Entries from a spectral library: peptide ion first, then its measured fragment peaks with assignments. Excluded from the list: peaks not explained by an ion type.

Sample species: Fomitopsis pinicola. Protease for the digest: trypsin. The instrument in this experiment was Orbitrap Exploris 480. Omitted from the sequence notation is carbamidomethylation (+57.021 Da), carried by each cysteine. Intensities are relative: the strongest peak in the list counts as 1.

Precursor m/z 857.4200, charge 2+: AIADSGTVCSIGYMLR
136.076	0.213 [imm Y]
157.134	0.902 [a2]
175.119	0.296 [y1]
185.129	0.703 [b2]
639.331	0.397 [y5]
752.415	0.218 [y6]
839.449	0.332 [y7]
999.473	1.000 [y8]
1098.550	0.456 [y9]
1199.588	0.269 [y10]
1256.612	0.457 [y11]
1343.644	0.452 [y12]
1458.672	0.151 [y13]
1529.710	0.391 [y14]
Confidence: 99%

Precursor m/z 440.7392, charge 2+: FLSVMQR
120.081	1.000 [imm F]
159.113	0.038 [int. SV-CO]
173.128	0.024 [int. LS-CO]
175.118	0.143 [y1]
187.108	0.027 [int. SV]
201.123	0.023 [int. LS]
233.165	0.527 [a2]
260.106	0.029 [int. MQ]
261.160	0.068 [b2]
286.151	0.043 [y2-NH3]
303.178	0.029 [y2]
330.181	0.034 [b3-H2O]
417.193	0.079 [y3-NH3]
434.219	0.114 [y3]
533.286	0.086 [y4]
602.307	0.017 [y5-H2O]
603.292	0.019 [y5-NH3]
620.318	0.940 [y5]
715.390	0.024 [y6-H2O]
733.404	0.163 [y6]
Confidence: 99%